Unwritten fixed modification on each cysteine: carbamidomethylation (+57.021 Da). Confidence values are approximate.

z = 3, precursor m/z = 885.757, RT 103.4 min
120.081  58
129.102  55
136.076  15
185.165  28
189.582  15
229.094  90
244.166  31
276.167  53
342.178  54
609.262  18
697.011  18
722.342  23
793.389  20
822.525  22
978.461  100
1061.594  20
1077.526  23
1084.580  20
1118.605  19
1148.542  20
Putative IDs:
* NNLPGSIFTAFCGGAAVGQAIAM(+15.99)DTR [90%]
Mods: oxidation on M23 | Elemental formula: C113H179N33O37S2 | Calculated monoisotopic mass: 2654.2581 Da | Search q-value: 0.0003 | Species: Solanum lycopersicum | Observed mass: 2654.249 Da
Fragment assignments: 978.461 = y9; 229.094 = b2; 120.081 = immonium F; 342.178 = b3; 276.167 = y2; 722.342 = y6; 1077.526 = y10; 793.389 = y7; 1148.542 = y23-H2O++; 609.262 = y5

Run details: Sample species: Solanum lycopersicum. Experimental condition: strain: Micro-Tom; material: stamens from 10 mm floral buds. The proteins had been digested by trypsin. The experiment used Q Exactive as its mass spectrometer.